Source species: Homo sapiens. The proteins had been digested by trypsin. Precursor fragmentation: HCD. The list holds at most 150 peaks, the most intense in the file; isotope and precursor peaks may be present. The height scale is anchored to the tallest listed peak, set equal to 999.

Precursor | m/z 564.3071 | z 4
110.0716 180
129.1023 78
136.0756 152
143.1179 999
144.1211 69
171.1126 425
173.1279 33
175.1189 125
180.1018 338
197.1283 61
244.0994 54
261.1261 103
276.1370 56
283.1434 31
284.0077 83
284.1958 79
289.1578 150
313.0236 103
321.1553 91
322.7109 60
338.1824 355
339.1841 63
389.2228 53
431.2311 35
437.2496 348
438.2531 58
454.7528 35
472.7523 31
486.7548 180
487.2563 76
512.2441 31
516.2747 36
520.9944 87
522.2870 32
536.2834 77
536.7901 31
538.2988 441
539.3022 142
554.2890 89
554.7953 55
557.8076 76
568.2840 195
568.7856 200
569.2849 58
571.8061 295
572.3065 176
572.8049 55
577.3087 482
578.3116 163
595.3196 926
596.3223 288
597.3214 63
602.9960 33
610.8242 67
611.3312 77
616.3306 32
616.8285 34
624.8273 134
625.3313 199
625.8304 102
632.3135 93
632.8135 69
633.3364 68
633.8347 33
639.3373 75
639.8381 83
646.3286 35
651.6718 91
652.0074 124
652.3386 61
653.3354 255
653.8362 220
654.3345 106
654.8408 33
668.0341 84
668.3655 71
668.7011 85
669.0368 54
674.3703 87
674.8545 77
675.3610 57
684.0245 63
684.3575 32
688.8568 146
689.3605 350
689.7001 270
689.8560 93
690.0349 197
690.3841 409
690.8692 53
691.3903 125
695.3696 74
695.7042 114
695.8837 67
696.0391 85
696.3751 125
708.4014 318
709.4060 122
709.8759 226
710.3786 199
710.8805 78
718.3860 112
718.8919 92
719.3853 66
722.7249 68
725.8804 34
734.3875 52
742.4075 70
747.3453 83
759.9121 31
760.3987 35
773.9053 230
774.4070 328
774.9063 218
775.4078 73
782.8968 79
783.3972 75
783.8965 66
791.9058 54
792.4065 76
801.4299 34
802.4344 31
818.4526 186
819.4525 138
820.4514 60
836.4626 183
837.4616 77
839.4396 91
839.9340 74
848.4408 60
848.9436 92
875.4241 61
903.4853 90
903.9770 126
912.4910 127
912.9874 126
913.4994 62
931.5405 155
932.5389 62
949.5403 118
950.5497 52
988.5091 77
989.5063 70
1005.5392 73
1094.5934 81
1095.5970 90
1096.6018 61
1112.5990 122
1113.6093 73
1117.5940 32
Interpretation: AVLM(+15.99)KIDAFHYIQLGTVYR (confidence 99%)
Chemical formula: C105H164N26O27S; Error: +0.6 ppm; Explained intensity: 70%; From protein: 5'-nucleotidase domain-containing protein 3 (NT5DC3, Q86UY8); Location: 157-175; Taxon: Homo sapiens; Precursor neutral mass: 2253.199 Da; Residues whose order the peaks leave open: A1-V2, A8-F9
Explained peaks: 110.0716 = H immonium, 136.0756 = Y immonium, 143.1179 = a2+, 144.1211 = a2+ iso1, 171.1126 = b2+, 175.1189 = y1+, 261.1261 = int LM(+15.99), 276.1370 = int M(+15.99)K, 284.1958 = b3+, 289.1578 = y5-H2O++, 321.1553 = y2-NH3+, 338.1824 = y2+, 339.1841 = y2+ iso1, 389.2228 = int LM(+15.99)K, 431.2311 = b4+, 437.2496 = y3+, 438.2531 = y3+ iso1, 516.2747 = b13+++, 538.2988 = y4+, 539.3022 = y4+ iso1, 571.8061 = b10++, 572.3065 = b10++ iso1, 572.8049 = b10++ iso2, 577.3087 = y5-H2O+, 578.3116 = y5-H2O+ iso1, 595.3196 = y5+, 596.3223 = y5+ iso1, 597.3214 = y5+ iso2, 616.3306 = y10-H2O++, 616.8285 = y10-NH3++, 625.3313 = y10++, 625.8304 = y10++ iso1, 653.3354 = b11++, 653.8362 = b11++ iso1, 654.3345 = b11++ iso2, 654.8408 = b11++ iso3, 690.3841 = y6-H2O+, 691.3903 = y6-H2O+ iso1, 695.3696 = y17+++, 695.7042 = y17+++ iso1, 696.0391 = y17+++ iso2, 696.3751 = y17+++ iso3, 708.4014 = y6+, 709.4060 = y6+ iso1, 709.8759 = b12++, 710.3786 = b12++ iso1, 710.8805 = b12++ iso2, 725.8804 = y12-NH3++, 734.3875 = y12++, 773.9053 = b13++, 774.4070 = b13++ iso1, 774.9063 = b13++ iso2, 775.4078 = b13++ iso3, 782.8968 = y13-H2O++, 783.3972 = y13-H2O++ iso1, 783.8965 = y13-H2O++ iso2, 791.9058 = y13++, 792.4065 = y13++ iso1, 818.4526 = y7-H2O+, 819.4525 = y7-H2O+ iso1, 820.4514 = y7-H2O+ iso2, 836.4626 = y7+, 837.4616 = y7+ iso1, 839.4396 = y14-H2O++, 839.9340 = y14-H2O++ iso1, 848.4408 = y14++, 848.9436 = y14++ iso1, 903.4853 = y15-H2O++, 903.9770 = y15-NH3++, 912.4910 = y15++, 912.9874 = y15++ iso1, 931.5405 = y8-H2O+, 932.5389 = y8-H2O+ iso1, 949.5403 = y8+, 950.5497 = y8+ iso1, 988.5091 = b9-NH3+, 989.5063 = b9-NH3+ iso1, 1005.5392 = b9+, 1094.5934 = y9-H2O+, 1095.5970 = y9-H2O+ iso1, 1096.6018 = y9-H2O+ iso2, 1112.5990 = y9+, 1113.6093 = y9+ iso1